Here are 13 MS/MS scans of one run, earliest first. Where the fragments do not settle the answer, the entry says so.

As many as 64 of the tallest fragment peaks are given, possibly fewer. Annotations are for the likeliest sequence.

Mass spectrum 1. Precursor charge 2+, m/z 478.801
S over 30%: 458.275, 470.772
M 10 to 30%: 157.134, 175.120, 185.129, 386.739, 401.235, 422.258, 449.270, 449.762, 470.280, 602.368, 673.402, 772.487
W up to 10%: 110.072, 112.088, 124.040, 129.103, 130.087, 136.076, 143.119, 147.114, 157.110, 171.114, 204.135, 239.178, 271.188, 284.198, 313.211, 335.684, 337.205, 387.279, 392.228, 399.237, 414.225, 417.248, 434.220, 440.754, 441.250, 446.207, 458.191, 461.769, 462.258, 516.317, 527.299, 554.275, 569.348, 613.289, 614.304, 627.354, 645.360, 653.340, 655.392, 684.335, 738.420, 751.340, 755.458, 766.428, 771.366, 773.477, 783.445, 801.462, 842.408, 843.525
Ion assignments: y1 at 147.11, y2 at 204.14, y5 at 417.25, y7 at 602.37, y8 at 673.40, y8^2 at 337.21, y9^2 at 386.74, y10^2 at 422.26, b2 at 185.13, b3 at 284.20, y1-18 at 129.10, y1-17 at 130.09, a2 at 157.13
Possible identities:
1. IAVAGKGGVGK (99%)
Matched intensity: 25%
Taxon: Acididesulfobacillus acetoxydans
Likely interfering peptide: RREEVLR, charge 2, m/z 479.28; its peaks: y1 at 175.12, b2 at 313.21, y4 at 516.32, y5 at 645.36, b6 at 783.45, y6 at 801.46

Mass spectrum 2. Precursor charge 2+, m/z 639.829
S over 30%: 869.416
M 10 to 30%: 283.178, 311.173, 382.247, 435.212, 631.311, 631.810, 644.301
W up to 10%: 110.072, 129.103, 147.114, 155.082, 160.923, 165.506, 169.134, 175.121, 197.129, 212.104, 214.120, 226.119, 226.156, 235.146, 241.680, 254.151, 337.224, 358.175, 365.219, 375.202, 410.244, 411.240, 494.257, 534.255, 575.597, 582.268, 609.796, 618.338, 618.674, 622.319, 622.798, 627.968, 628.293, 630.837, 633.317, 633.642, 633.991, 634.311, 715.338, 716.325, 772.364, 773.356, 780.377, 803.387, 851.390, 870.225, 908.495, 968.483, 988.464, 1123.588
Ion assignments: y1 at 175.12, y3 at 375.20, y6 at 644.30, y7 at 715.34, y7^2 at 358.18, y8 at 772.36, y9 at 869.42, y9^2 at 435.21, y10 at 968.48, b3 at 214.12, b4 at 311.17, b5 at 410.24, a2 at 129.10, a4 at 283.18, a5 at 382.25, p-17^2 at 631.31, int. GP at 155.08, int. PV-28 at 169.13, int. PV at 197.13, int. GGP at 212.10, int. PGA at 226.12, int. GPV at 254.15, p-17^2 M+1 at 631.81
Possible identities:
1. VGGPVPGAPGDAER (99%)
Matched intensity: 78%
Taxon: Acididesulfobacillus acetoxydans

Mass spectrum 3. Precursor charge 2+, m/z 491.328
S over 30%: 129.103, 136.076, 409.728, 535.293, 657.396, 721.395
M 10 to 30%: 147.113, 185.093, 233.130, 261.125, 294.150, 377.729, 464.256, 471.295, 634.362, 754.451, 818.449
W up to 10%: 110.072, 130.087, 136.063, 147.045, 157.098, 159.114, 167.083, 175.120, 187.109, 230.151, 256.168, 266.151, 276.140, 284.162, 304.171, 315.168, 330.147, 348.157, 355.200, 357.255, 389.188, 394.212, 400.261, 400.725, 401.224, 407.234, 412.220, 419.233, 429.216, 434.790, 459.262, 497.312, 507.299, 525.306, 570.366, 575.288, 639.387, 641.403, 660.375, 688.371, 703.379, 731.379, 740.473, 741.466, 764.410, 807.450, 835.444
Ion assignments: y1 at 147.11, y3 at 357.26, y4 at 471.30, y6 at 641.40, y7 at 740.47, y8^2 at 434.79, y1-18 at 129.10, y1-17 at 130.09
Possible identities:
1. IKVLGNPIK (90%)
Matched intensity: 11%
Taxon: Acididesulfobacillus acetoxydans
Likely interfering peptide: YPSVAGIM[Oxidation]K, charge 2, m/z 491.26; its peaks: b2 at 261.13, y2 at 294.15, b3 at 348.16, y3 at 407.23, y4 at 464.26, y5 at 535.29, b6 at 575.29, y6 at 634.36, b7 at 688.37, y7 at 721.40, y8 at 818.45

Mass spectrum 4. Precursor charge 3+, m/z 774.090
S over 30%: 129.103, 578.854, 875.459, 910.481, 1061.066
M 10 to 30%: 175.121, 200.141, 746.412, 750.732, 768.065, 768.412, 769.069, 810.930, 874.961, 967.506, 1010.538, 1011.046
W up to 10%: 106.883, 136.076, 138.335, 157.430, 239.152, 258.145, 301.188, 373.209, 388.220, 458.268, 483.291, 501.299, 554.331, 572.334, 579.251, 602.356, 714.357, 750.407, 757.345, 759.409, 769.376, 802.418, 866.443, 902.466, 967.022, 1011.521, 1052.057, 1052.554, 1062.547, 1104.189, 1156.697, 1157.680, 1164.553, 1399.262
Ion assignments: y1 at 175.12, y10 at 1156.70, y10^2 at 578.85, y13^2 at 746.41, y14^2 at 810.93, y15^2 at 874.96, y16^2 at 910.48, y17^2 at 967.02, y18^2 at 1010.54, y19^2 at 1061.07, y20^3 at 750.41, b2 at 200.14, b3 at 301.19, b4 at 388.22, b5 at 501.30, b11 at 1164.55, y14-17^2 at 802.42, y15-17^2 at 866.44, y19-18^2 at 1052.06, y19-17^2 at 1052.55, b5-18 at 483.29, b6-18 at 554.33, p-17^3 at 768.41, int. TSLA at 373.21, imm. Y at 136.08, y15^2 M+1 at 875.46, y18^2 M+1 at 1011.05
Possible identities:
1. AKTSLAQEGYDPVYGARPLKR (90%)
Matched intensity: 73%
Taxon: Acididesulfobacillus acetoxydans

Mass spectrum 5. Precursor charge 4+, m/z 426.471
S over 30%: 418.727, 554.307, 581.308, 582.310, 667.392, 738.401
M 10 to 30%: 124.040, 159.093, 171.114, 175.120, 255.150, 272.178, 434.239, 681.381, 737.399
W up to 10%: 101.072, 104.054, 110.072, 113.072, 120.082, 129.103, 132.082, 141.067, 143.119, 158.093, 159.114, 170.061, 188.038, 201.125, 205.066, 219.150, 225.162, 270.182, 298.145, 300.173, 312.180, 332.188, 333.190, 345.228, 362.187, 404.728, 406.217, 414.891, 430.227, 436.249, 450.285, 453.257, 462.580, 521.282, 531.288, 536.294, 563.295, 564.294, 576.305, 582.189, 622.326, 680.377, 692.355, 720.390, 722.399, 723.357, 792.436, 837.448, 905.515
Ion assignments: y3 at 450.29, y7 at 837.45, y10^2 at 576.31, y11^3 at 430.23, y12^3 at 462.58, b2 at 205.07, y1-18 at 129.10, y4-17 at 564.29, y5-17 at 692.36, b2-64 at 141.07, imm. Q at 101.07, imm. M at 104.05, imm. H at 110.07, imm. F at 120.08
Possible identities:
1. GM[Oxidation]LPHNSLGAQMFRK (90%)
Matched intensity: 9%
Taxon: Acididesulfobacillus acetoxydans
Likely interfering peptide: IGVFTSAR, charge 2, m/z 425.74; its peaks: b2 at 171.11, y1 at 175.12, b3 at 270.18, y3 at 333.19, y4 at 434.24, y5 at 581.31, y6 at 680.38, y7 at 737.40

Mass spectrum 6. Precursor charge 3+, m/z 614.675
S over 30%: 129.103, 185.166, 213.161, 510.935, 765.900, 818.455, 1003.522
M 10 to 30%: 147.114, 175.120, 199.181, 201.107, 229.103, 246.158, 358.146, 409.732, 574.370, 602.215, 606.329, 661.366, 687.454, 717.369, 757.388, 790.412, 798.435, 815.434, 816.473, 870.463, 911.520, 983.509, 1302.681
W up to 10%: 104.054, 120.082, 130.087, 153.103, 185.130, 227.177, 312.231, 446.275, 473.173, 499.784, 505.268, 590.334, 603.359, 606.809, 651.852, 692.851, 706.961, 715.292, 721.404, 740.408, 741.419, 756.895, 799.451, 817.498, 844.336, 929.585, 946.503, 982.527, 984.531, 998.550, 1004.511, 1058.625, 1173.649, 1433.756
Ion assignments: y1 at 147.11, y4 at 446.28, y5 at 574.37, y6 at 687.45, y8 at 929.59, y9 at 1058.63, y10 at 1173.65, y11^2 at 651.85, y12^2 at 717.37, y13^2 at 765.90, y13^3 at 510.94, y14^2 at 815.43, b2 at 213.16, b3 at 312.23, y1-18 at 129.10, y1-17 at 130.09, y13-18^2 at 756.90, y13-17^2 at 757.39, a2 at 185.17, int. PM-28 at 201.11, int. PM at 229.10, int. PME at 358.15, int. PMED at 473.17, int. PMEDE at 602.22, imm. M at 104.05
Possible identities:
1. VLVPMEDEIEIKNGKK (99%)
Matched intensity: 53%
Taxon: Acididesulfobacillus acetoxydans

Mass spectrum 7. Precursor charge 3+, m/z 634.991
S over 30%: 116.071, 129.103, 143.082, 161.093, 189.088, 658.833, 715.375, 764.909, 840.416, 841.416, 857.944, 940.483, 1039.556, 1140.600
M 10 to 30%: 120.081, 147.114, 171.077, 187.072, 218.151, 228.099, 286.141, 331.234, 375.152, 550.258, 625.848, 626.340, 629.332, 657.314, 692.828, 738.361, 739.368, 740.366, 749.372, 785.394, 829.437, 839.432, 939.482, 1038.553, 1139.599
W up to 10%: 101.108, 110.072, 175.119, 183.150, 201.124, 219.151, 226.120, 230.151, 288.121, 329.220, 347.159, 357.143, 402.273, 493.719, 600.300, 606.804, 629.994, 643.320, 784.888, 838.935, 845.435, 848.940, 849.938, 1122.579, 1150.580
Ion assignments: y1 at 147.11, y2 at 218.15, y3 at 331.23, y4 at 402.27, y12^2 at 658.83, y13^2 at 715.38, y14^2 at 764.91, y15^2 at 829.44, y16^2 at 857.94, b2 at 189.09, b4 at 375.15, y1-18 at 129.10, y2-17 at 201.12, y16-18^2 at 848.94, b2-18 at 171.08, b3-18 at 228.10, b4-18 at 357.14, a2 at 161.09, a4 at 347.16, int. GEV at 286.14, int. TGE at 288.12, imm. K at 101.11, imm. H at 110.07, imm. F at 120.08
Possible identities:
1. STGEVLGMDRNFGHALAK (99%)
Matched intensity: 46%
Taxon: Acididesulfobacillus acetoxydans

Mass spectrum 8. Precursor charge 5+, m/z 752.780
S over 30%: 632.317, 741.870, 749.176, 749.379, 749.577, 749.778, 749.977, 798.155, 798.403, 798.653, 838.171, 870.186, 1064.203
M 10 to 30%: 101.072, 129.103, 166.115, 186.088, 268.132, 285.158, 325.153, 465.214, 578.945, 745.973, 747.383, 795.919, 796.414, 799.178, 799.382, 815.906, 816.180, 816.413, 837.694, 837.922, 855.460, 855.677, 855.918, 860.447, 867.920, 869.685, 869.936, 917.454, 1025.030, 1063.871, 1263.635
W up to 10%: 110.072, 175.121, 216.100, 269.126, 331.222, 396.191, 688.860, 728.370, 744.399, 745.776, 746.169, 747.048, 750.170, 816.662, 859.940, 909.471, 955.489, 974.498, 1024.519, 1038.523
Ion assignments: y1 at 175.12, y2 at 331.22, y2^2 at 166.12, y12^2 at 741.87, y13^2 at 799.38, y14^2 at 867.92, y14^3 at 578.95, y15^2 at 917.45, y17^2 at 1024.52, y28^3 at 1063.87, b2 at 186.09, b3 at 285.16, y6-17 at 744.40, b3-17 at 268.13, b4-17 at 325.15, b5-17 at 396.19, b20-17^2 at 955.49, a1 at 101.07, p-18^5 at 749.18, p-17^5 at 749.38, int. GAS at 216.10, imm. H at 110.07, p-17^5 M+1 at 749.58, p-17^5 M+2 at 749.78, p-17^5 M+3 at 749.98, y28^3 M+1 at 1064.20
Possible identities:
1. QGVGASAPGEFGRDGVQVTLVHDPENPHFMALDRR (90%)
Matched intensity: 49%
Taxon: Acididesulfobacillus acetoxydans

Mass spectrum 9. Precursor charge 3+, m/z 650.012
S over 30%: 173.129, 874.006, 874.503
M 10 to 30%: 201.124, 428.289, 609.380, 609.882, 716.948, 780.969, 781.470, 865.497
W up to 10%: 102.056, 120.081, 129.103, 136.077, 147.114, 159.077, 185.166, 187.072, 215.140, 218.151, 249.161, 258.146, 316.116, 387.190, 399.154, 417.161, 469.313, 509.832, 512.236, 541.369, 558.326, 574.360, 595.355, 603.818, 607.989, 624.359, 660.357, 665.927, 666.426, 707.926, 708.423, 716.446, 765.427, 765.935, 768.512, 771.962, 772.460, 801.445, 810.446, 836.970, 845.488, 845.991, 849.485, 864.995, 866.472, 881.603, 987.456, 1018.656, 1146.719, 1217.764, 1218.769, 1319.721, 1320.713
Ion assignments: y1 at 147.11, y4 at 469.31, y1-18 at 129.10, a2 at 185.17, imm. E at 102.06, imm. F at 120.08, imm. Y at 136.08
Possible identities:
1. VLYIEQDDFLENPPKK (60%)
Likely interfering peptide: SLGEETIAQHLARIPLAK, charge 3, m/z 649.71; its peaks: b2 at 201.12, y2 at 218.15, b3 at 258.15, b4 at 387.19, y4 at 428.29, y5 at 541.37, y7 at 768.51, y9 at 1018.66

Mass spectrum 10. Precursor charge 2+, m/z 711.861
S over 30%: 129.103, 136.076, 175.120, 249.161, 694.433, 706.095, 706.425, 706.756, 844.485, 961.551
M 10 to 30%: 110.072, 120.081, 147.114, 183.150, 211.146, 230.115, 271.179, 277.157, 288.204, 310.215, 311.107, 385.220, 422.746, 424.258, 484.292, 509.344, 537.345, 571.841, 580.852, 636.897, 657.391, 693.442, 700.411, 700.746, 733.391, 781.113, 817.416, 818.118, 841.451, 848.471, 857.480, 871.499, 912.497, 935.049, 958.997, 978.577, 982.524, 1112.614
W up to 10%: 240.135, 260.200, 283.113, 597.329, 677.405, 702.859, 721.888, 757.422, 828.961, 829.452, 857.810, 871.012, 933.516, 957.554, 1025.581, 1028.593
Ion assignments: y1 at 175.12, y7 at 841.45, y8 at 912.50, y9 at 1025.58, y10 at 1112.61, b2 at 311.11, y3-17 at 385.22, a2 at 283.11, p-18^2 at 702.86, imm. Y at 136.08
Possible identities:
1. M[Oxidation]YSLADLNPVQR (90%)
Matched intensity: 15%
Taxon: Acididesulfobacillus acetoxydans

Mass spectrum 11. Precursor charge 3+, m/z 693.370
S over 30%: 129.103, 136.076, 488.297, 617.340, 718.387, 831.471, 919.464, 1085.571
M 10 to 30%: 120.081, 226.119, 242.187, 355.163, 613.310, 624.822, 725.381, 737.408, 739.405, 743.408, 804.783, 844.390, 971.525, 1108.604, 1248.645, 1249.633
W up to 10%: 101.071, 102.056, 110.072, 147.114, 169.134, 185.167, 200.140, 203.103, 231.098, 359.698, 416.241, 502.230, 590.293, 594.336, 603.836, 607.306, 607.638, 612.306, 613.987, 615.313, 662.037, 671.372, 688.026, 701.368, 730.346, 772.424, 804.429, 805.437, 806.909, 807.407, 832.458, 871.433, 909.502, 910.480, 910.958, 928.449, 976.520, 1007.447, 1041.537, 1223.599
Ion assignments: y5 at 594.34, y6 at 725.38, y8 at 909.50, b9 at 928.45, b10 at 1041.54, b12-17 at 1223.60, b12-17^2 at 612.31, a2 at 200.14, imm. Q at 101.07, imm. E at 102.06, imm. Y at 136.08
Possible identities:
1. LNGTRADEAIQALMAKGYR (90%)
Matched intensity: 14%
Taxon: Acididesulfobacillus acetoxydans
Likely interfering peptide: KLPQEFIDNYLTEGGARK, charge 3, m/z 693.70; its peaks: y1 at 147.11, b2 at 242.19, y5 at 488.30, y6 at 617.34, y7 at 718.39, b6 at 743.41, y8 at 831.47, b8 at 971.53, b9 at 1085.57

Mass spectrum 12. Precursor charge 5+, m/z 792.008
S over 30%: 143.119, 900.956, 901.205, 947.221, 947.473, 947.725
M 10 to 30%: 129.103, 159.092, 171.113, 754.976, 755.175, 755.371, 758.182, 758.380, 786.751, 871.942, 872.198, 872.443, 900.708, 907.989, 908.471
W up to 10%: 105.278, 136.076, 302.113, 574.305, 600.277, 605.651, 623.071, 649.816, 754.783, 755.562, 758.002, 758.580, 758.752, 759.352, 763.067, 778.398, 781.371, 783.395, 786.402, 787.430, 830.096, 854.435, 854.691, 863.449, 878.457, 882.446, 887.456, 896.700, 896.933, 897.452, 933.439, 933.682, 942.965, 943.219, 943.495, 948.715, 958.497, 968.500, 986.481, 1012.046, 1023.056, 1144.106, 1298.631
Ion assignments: y10^2 at 574.31, y17^2 at 907.99, y17^3 at 605.65, y18^2 at 958.50, y22^3 at 786.40, y23^3 at 830.10, b2 at 171.11, b11 at 1298.63, b11^2 at 649.82, y1-18 at 129.10, y14-17^2 at 758.38, a2 at 143.12, imm. W at 159.09
Possible identities:
1. AVWDAMRPELEAVMANQKTPGQAAKDMQTKAEQLAK (60%)

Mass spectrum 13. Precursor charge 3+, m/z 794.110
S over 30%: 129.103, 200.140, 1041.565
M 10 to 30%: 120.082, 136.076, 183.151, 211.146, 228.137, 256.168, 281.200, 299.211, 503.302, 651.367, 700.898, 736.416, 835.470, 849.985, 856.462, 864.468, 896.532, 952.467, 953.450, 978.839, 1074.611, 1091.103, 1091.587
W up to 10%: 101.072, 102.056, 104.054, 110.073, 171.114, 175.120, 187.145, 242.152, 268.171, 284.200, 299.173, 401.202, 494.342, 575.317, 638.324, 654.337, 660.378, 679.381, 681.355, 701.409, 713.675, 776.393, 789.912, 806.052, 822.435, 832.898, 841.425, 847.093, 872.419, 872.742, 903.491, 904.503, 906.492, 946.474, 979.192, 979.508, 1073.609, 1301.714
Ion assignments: y1 at 175.12, y5 at 679.38, y7 at 835.47, y14^2 at 822.44, y18^2 at 1041.57, y19^2 at 1091.10, b2 at 200.14, b3 at 299.21, b3-18 at 281.20, imm. E at 102.06, imm. F at 120.08, imm. Y at 136.08
Possible identities:
1. AKVPLLDRGYLFGDGVYEVLR (90%)
Matched intensity: 31%
Taxon: Acididesulfobacillus acetoxydans

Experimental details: The material is from Acididesulfobacillus acetoxydans. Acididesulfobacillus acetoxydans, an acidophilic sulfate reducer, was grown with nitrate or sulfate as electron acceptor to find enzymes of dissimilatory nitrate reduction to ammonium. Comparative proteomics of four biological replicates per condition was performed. Sample details: strain: DSM 29876; material: cells; medium: anoxic basal medium with glycerol and yeast extract; time: mid-exponential phase; treatment: sulfate as electron acceptor (20 mM sulfate). Peptides were generated by digestion with trypsin. Tandem mass spectra were obtained on Orbitrap Exploris 480 by means of HCD fragmentation.